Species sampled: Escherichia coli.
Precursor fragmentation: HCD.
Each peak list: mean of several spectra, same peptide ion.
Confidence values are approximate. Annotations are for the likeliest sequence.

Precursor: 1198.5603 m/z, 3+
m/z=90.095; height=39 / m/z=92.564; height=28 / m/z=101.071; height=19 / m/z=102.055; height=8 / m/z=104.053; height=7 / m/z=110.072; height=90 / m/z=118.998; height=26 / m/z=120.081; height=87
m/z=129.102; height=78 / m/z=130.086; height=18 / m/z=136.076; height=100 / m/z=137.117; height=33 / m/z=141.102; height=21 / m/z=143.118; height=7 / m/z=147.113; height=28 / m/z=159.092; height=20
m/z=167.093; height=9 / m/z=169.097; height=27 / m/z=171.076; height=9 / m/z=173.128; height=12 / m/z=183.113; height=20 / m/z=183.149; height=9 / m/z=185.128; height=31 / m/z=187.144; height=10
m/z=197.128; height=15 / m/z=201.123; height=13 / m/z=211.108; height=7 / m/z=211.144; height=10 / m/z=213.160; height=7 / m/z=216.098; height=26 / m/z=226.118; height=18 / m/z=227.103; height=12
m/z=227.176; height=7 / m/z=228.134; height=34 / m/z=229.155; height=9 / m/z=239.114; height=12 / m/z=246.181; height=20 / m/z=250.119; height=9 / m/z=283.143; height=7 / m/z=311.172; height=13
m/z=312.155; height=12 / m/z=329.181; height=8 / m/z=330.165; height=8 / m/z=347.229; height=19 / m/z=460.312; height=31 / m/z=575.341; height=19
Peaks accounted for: y1 at 147.113 | y2 at 246.181 | y3 at 347.229 | y4 at 460.312 | y5 at 575.341 | b2 at 228.134 | b3 at 329.181 | y1-H2O at 129.102 | y1-NH3 at 130.086 | y2-NH3 at 229.155 | b2-NH3 at 211.108 | b3-H2O at 311.172 | b3-NH3 at 312.155 | int. TV-CO at 173.128 | int. TV-H2O at 183.113 | int. TV at 201.123 | int. VI at 213.160 | int. NT at 216.098 | int. TH at 239.114 | int. DLT at 330.165 | imm. E at 102.055 | imm. M at 104.053 | imm. H at 110.072 | imm. F at 120.081 | imm. Y at 136.076
Match: INTDCDKTDGFVITHGTDTMEETAYFLDLTVK
Est. probability: 60%
Also possible: none of these - 40%